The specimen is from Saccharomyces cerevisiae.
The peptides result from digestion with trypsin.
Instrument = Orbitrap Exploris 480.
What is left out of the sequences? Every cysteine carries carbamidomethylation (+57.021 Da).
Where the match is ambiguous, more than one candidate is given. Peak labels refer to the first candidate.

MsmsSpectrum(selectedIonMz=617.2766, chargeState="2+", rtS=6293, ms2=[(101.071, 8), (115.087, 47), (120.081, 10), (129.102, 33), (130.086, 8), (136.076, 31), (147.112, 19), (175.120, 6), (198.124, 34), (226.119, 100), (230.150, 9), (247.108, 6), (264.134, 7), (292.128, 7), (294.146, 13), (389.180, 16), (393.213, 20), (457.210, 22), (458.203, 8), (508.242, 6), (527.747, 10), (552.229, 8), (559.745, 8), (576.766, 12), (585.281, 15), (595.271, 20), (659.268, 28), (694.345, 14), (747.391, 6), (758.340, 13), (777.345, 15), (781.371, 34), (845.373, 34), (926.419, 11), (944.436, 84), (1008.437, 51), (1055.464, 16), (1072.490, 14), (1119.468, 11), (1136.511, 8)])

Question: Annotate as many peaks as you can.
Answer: y1 +K at 147.112, y2 +M(ox) at 294.146, y3 +Y at 457.210, y5 +SD at 659.268, y6 +V at 758.340, y7 +S at 845.373, y8 +Y at 1008.437, y9 +Q at 1136.511, b2 +PQ at 226.119, b3 +Y at 389.180, b7 at 777.345, y1-H2O at 129.102, y1-NH3 at 130.086, y2-CH4SO at 230.150, y3-CH4SO at 393.213, y4-CH4SO at 508.242, y5-CH4SO at 595.271, y6-CH4SO at 694.345, y7-CH4SO at 781.371, y8-CH4SO at 944.436, y9-CH4SO at 1072.490, y9-NH3 at 1119.468, y9-H2O++ at 559.745, b4-H2O at 458.203, a2 at 198.124, p-CH4SO++ at 585.281, internal QY-CO at 264.134, internal QY at 292.128, Q immonium at 101.071, Y immonium at 136.076

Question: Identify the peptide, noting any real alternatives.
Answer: PQYSVSDYM(ox)K
Posterior probability: 0.99

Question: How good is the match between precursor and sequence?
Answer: m/z calculated: 617.2764. Resulting error: +0.2 ppm.

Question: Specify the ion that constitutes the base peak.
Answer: It is b2 at m/z 226.119: the first 2 residues (PQ), charge 1+.